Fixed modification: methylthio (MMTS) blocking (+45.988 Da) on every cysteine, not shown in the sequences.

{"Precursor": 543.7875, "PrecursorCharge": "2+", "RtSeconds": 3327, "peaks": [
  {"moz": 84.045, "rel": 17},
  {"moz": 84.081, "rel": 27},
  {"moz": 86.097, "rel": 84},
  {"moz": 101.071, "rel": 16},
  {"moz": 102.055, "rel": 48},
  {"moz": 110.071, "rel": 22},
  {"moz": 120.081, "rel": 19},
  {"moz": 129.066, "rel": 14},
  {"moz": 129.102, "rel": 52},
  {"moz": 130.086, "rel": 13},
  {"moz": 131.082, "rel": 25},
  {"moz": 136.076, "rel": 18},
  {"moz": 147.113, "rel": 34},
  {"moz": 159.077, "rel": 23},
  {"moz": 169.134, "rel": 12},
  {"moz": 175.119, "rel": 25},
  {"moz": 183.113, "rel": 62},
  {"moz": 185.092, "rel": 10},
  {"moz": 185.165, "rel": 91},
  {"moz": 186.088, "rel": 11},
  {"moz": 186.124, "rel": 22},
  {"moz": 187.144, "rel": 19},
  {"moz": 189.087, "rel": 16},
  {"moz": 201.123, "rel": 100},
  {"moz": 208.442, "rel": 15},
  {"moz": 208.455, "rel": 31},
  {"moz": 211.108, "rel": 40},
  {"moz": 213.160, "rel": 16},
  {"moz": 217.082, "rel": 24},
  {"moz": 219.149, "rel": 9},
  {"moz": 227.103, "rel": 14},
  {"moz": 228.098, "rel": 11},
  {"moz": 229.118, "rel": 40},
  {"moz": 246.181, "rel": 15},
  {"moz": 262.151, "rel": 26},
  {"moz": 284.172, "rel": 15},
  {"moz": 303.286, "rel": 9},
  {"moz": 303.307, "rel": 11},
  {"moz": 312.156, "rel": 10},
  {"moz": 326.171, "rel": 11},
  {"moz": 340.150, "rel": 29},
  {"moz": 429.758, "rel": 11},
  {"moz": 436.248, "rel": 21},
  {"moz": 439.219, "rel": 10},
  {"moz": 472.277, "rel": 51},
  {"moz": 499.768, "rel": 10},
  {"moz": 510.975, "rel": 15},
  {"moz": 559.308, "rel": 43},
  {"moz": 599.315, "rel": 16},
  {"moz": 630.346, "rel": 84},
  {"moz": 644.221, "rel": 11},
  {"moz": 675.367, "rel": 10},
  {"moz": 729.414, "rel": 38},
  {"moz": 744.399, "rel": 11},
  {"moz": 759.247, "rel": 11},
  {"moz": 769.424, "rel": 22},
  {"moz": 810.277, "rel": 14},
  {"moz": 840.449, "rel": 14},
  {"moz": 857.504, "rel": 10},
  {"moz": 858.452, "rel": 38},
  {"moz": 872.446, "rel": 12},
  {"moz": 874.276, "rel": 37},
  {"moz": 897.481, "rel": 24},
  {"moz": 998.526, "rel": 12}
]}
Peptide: EVEVASPEVK (confidence 99%)
PTMs: none | Monoisotopic mass: 1085.5605 Da | Mass error: -0.0 ppm | Matched intensity: 43% | Bond coverage: 7 of 9 | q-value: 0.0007 | Protein: LINE-1 type transposase domain-containing protein 1 (L1td1, Q587J6) | Protein positions: 318-327 | Neutral mass: 1085.560 Da | Residues whose order the peaks leave open: E1-V2, P7-E8
Explained peaks:
- 147.113: y1
- 246.181: y2
- 472.277: y4
- 559.308: y5
- 630.346: y6
- 729.414: y7
- 858.452: y8
- 229.118: b2
- 129.102: y1-H2O
- 130.086: y1-NH3
- 840.449: y8-H2O
- 211.108: b2-H2O
- 340.150: b3-H2O
- 439.219: b4-H2O
- 102.055: a1
- 201.123: a2
- 326.171: int PEV
- 84.045: imm. E-H2O
- 84.081: imm. K-NH3

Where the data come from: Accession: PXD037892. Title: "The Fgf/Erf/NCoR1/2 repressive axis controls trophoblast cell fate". This sample is of Mus musculus origin. Sample conditions: strain: TSGFP trophoblast stem cell line; material: trophoblast stem cells; genotype: Tbl1x-3xFlag overexpression; treatment: PD0325901; dose: 3 µM; extract: anti-FLAG co-immunoprecipitation of nuclear extract, on-bead digest; method: Q Exactive HF. Digestion was done with trypsin. The spectra were recorded with HCD fragmentation.